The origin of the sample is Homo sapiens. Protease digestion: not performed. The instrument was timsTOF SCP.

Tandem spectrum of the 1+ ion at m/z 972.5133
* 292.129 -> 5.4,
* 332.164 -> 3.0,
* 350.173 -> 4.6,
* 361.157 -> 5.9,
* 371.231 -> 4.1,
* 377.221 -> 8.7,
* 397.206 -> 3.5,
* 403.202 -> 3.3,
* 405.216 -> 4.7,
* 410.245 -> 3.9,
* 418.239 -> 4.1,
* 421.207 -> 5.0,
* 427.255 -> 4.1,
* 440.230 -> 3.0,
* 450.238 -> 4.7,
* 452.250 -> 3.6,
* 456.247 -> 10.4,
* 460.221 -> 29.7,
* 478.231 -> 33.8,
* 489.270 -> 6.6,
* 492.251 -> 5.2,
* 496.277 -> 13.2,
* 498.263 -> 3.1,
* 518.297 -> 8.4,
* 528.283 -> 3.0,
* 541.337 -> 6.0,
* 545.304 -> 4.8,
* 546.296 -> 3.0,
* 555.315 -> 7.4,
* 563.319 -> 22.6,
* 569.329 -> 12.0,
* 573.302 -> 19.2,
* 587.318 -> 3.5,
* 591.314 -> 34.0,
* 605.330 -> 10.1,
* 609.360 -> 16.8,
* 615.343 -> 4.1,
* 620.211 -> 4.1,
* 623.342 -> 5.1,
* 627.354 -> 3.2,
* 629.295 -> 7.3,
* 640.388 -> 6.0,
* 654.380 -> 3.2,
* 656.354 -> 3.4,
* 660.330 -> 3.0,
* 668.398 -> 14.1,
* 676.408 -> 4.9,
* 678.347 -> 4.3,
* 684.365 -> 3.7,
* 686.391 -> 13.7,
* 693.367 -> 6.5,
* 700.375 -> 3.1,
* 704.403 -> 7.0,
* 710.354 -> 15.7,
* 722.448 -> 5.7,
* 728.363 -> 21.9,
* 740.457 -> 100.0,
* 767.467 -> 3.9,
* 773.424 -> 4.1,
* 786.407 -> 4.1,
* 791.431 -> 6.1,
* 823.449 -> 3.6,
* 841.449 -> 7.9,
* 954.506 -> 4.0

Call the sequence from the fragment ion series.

Given a precursor m/z of 972.5133 and a charge of 1+, the neutral mass equals 971.506 Da.

b ions: N-terminus first, starting mass one proton (1.007):
b ion 350.173: +349.166 = a stretch of undetermined residues
b ion 421.207: +71.034 = A
b ion 478.231: +57.024 = G
b ion 591.314: +113.083 = L/I
b ion 704.403: +113.089 = L/I
b ion 791.431: +87.028 = S
Subtracting water and the last b ion from MH+: 163.07 = Y

Reading, N- to C-terminus: [349.166]AGLLSY (unresolved stretches are given as masses). I and L are not distinguished.

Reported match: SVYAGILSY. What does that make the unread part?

Gap 349.166 -> SVY (349.164)
Calculated mass 971.496 Da; observed 971.506 Da.

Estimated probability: 99%
Ion assignments:
ion	m/z
int YAG	292.129
b3	350.173
int GILS	371.231
b4-H2O	403.202
int YAGI	405.216
b4	421.207
a5	450.238
b5-H2O	460.221
b5	478.231
a6	563.319
b6-H2O	573.302
b6	591.314
y6-H2O	605.330
y6	623.342
a7	676.408
b7-H2O	686.391
b7	704.403
b8-H2O	773.424
y7	786.407
b8	791.431
prec-H2O	954.506